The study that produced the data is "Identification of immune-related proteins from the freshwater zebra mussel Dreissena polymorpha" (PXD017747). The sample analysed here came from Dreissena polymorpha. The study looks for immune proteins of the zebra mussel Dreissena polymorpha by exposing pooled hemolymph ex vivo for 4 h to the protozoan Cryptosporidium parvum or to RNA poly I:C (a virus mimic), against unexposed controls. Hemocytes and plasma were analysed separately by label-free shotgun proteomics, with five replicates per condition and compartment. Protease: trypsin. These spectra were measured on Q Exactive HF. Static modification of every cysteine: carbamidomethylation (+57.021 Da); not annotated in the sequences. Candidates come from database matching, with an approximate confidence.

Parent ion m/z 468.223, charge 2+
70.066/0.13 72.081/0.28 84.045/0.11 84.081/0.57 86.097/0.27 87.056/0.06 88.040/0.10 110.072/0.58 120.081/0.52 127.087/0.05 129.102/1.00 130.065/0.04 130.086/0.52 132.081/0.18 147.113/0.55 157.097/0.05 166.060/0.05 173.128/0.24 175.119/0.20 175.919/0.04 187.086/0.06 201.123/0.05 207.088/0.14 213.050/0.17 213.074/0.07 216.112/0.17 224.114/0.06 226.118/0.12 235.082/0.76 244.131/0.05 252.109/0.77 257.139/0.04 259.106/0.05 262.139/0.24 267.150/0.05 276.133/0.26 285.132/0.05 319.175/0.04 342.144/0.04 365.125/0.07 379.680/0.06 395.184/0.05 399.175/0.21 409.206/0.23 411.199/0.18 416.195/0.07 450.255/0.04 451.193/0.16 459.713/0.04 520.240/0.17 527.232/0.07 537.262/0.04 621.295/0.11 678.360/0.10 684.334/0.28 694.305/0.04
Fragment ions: imm Q-NH3 84.045; imm K-NH3 84.081; a1 87.056; imm D 88.040; imm H 110.072; imm F 120.081; y1-H2O 129.102; y1-NH3 130.086; y1 147.113; a2 224.114; b2-NH3 235.082; y2-H2O 244.131; b2 252.109; internal HF-CO 257.139; y2 262.139; internal FQ 276.133; internal HF 285.132; b3 399.175; y3 409.206; y6 2+ 411.199; precursor-NH3 2+ 459.713; y4-NH3 520.240; b4 527.232; y4 537.262; y5 684.334
Peptide candidates:
- NHFQFDK 0.99
Modified residues: none; Calculated mass: 934.4297 Da; Matched intensity: 70%; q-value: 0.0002; From protein: Metalloendopeptidase (DPMN_149958, A0A9D4FCS7); Precursor neutral mass: 934.431 Da; Order taken from the database: none